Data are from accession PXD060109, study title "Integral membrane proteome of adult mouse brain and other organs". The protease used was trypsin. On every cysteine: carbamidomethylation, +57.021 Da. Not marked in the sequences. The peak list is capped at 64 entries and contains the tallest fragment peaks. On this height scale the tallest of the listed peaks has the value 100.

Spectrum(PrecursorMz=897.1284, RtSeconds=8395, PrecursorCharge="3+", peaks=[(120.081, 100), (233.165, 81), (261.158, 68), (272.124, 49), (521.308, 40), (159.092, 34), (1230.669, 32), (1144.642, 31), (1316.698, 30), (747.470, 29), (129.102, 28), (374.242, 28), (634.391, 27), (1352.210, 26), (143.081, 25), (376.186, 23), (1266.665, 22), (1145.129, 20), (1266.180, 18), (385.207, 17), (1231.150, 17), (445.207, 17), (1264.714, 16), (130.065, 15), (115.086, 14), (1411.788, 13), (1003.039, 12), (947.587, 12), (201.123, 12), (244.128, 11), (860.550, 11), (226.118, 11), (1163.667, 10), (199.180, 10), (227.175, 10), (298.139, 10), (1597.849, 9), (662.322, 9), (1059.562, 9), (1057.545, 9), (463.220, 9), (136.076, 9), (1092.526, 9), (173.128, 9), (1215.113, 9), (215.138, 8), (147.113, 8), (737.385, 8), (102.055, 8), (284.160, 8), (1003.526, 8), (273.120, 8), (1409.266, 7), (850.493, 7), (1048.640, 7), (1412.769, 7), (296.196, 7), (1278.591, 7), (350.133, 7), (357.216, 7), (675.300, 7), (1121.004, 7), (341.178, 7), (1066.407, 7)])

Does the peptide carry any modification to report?
No, none.

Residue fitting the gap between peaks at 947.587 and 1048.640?
A residue mass of 101.048, that of threonine (T), matches the observed gap of 101.053.

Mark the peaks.
147.113: y1 +K | 374.242: y3 +LN | 521.308: y4 +F | 634.391: y5 +L | 747.470: y6 +I | 860.550: y7 +I | 947.587: y8 +S | 1048.640: y9 +T | 1163.667: y10 +D | 1264.714: y11 +T | 1411.788: y12 +F | 1597.849: y13 +W | 1057.545: y17++ | 261.158: b2 +LF | 376.186: b3 +D | 463.220: b4 +S | 1092.526: b9 | 1278.591: b10 +W | 1215.113: b20++ | 129.102: y1-H2O | 244.128: y2-NH3 | 357.216: y3-NH3 | 445.207: b4-H2O | 233.165: a2 | 173.128: int. SI-CO | 199.180: int. II-CO | 201.123: int. SI | 227.175: int. II | 350.133: int. FDS | 120.081: imm. F | 159.092: imm. W

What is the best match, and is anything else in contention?
LFDSICNNKWFTDTSIILFLNK (99%)